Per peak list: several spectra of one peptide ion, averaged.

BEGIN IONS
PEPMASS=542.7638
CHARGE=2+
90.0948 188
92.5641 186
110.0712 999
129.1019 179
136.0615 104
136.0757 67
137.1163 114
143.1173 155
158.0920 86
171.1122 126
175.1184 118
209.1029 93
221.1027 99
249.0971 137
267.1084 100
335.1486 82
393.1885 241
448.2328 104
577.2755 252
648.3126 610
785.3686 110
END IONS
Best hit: VAEHAEICGR [firm]
Mods: none
Molecular formula: C44H73N15O15S
Share of listed intensity explained: 77%
Cleavages seen: 7 of 9
Taxon: Escherichia coli
Stretches of unproven order: V1-A2, C8-G9
Marked peaks:
110.0712  Imm-H
648.3126  y6
577.2755  y5
393.1885  y7++
143.1173  a2
249.0971  EH-H2O internal
171.1122  b2
175.1184  y1
785.3686  y7
448.2328  y4
267.1084  EH internal
209.1029  HA internal
158.0920  y1-NH3
335.1486  y3

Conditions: Biological source: Escherichia coli. The spectra were recorded with HCD fragmentation.